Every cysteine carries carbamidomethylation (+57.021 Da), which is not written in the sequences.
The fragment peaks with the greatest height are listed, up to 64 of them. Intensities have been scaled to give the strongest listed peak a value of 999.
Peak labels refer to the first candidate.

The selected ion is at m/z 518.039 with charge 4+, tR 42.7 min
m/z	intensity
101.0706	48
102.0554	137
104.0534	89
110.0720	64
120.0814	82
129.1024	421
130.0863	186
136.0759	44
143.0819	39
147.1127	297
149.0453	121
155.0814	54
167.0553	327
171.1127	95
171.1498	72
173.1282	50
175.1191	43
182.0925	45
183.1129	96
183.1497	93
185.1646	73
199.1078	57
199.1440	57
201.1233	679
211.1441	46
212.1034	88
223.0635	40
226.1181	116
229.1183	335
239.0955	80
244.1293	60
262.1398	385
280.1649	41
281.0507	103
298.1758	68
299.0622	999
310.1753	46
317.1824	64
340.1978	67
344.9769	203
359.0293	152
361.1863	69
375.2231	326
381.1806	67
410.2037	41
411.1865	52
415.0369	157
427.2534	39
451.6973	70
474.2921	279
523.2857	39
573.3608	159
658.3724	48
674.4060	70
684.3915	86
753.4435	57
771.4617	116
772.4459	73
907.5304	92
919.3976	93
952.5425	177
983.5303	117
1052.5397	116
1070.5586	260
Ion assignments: 102.0554 [immonium E]; 104.0534 [immonium M]; 129.1024 [y1-H2O]; 130.0863 [y1-NH3]; 147.1127 [y1]; 201.1233 [a2]; 229.1183 [b2]; 244.1293 [y2-H2O]; 262.1398 [y2]; 298.1758 [a3]; 340.1978 [PNK internal]; 375.2231 [y3]; 427.2534 [VVLD internal]; 474.2921 [y4]; 573.3608 [y5]; 674.4060 [y6]; 753.4435 [y7-H2O]; 771.4617 [y7]
Peptide: VEPNKKPLSSMSPTVVLDK
Confidence: 90%
Modifications: none | Bond coverage: 8 of 18 | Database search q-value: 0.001 | Protein: Glutathione hydrolase proenzyme (ggt, A0A0B7GPJ9) | Measured neutral mass: 2068.127 Da

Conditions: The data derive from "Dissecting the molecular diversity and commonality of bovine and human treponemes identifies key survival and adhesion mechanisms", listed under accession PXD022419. Sample conditions: material: cell pellet. The proteins were cleaved with trypsin. MS used: Q Exactive.